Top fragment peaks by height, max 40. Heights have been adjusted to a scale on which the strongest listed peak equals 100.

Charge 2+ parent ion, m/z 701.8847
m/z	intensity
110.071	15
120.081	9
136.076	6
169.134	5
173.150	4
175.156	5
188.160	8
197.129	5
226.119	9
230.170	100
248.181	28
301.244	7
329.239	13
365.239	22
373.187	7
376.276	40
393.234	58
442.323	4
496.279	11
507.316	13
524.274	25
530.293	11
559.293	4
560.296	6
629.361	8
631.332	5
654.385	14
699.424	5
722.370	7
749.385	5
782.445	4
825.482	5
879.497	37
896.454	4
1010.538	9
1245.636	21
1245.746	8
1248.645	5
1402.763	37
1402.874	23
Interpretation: (tmt)-YMPQFMK(tmt) (confident)
Modifications: a TMT 6/10/11-plex tag on the N-terminus and a TMT 6/10/11-plex tag on K7 | Molecular formula: C60[13C]8H105N11[15N]2O14S2 | Mass error: -0.4 ppm | Cleavages seen: 6 of 6 | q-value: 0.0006 | Protein match: Oligoribonuclease, mitochondrial (REXO2, Q9Y3B8) | Protein positions: 154-160 | Protein's organism: Homo sapiens | Precursor neutral mass: 1401.755 Da
Fragment annotation:
ion	m/z
tag ion	230.17
b1	393.23
y1	376.28
y5	879.50
prec	1402.76
b2	524.27
a1	365.24
y3	654.39
y2	507.32
a2	496.28
int(PQ)	226.12
immonium F	120.08
y6	1010.54
int(PQF)	373.19
immonium Y	136.08
b4	749.39
y4	782.45
b5	896.45

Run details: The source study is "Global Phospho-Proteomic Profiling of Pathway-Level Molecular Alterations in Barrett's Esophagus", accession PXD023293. The specimen is from Homo sapiens. Recorded for this sample: material: esophageal biopsy; multiplexed: Barrett's esophagus, paired adjacent normal and non-Barrett's control biopsies. Proteins were digested with trypsin. The mass spectrometer was Q Exactive HF-X. Note that fragments of known charge are reported as if singly charged.